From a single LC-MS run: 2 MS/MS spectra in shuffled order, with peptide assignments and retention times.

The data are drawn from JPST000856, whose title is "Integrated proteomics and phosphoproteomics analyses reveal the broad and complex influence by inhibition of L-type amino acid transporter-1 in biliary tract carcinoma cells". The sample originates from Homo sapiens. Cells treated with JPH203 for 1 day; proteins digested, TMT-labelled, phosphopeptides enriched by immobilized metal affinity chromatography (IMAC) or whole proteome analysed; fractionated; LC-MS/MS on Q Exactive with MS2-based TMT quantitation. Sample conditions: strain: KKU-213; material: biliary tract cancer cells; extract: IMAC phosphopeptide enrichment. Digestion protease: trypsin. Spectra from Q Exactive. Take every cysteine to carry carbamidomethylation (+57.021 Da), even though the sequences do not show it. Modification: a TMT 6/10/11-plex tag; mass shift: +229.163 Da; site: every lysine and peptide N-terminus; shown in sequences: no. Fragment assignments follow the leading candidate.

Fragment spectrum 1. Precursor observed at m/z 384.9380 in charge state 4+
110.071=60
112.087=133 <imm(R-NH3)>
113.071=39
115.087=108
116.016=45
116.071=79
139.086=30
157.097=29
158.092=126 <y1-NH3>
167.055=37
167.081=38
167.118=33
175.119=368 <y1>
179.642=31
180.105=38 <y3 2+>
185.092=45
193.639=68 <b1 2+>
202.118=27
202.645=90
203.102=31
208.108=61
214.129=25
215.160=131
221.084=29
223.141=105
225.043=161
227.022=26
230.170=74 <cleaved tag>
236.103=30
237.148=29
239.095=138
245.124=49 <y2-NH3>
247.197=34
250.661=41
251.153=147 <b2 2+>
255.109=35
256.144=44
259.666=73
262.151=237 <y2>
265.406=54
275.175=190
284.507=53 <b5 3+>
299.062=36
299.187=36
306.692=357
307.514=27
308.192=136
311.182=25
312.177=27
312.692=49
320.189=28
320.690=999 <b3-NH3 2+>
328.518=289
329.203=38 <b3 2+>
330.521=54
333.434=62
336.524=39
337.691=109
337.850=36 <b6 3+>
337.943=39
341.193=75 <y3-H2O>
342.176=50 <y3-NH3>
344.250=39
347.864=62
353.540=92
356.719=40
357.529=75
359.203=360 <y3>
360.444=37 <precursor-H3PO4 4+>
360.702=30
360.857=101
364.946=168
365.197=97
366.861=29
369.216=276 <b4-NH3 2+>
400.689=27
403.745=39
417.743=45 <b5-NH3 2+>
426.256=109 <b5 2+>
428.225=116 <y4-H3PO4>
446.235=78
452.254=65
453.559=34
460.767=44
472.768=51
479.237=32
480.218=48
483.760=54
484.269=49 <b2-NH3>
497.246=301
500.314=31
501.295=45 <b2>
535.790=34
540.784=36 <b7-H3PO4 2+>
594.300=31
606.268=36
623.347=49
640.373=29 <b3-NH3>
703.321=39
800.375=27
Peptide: RDRPPCS[Phospho]PSR
How sure: near certain
tR = 25.7 min

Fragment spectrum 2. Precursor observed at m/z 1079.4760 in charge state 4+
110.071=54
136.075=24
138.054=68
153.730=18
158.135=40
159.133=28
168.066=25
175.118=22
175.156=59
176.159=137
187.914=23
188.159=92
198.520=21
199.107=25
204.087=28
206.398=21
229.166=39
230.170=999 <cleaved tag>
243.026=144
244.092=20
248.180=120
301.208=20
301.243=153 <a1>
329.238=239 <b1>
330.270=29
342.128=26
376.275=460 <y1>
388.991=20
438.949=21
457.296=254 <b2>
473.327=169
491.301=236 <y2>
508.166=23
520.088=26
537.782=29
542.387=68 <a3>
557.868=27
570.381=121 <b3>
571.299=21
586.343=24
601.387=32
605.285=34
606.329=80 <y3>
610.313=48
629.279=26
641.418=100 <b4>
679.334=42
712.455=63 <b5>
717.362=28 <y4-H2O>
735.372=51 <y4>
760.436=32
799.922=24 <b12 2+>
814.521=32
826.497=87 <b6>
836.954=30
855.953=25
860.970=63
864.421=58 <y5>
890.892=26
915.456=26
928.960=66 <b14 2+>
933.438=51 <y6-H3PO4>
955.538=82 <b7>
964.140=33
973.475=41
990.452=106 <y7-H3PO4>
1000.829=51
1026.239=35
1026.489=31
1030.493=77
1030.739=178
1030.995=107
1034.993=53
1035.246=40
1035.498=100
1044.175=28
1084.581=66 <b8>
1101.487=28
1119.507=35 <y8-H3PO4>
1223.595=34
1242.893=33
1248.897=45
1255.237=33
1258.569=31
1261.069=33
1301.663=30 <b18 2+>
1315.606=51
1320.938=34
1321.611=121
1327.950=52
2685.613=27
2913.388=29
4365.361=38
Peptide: VQIAANEETQEREEQMKEGEET[Phospho]EGS[Phospho]EEDDK
How sure: very likely
tR = 62.6 min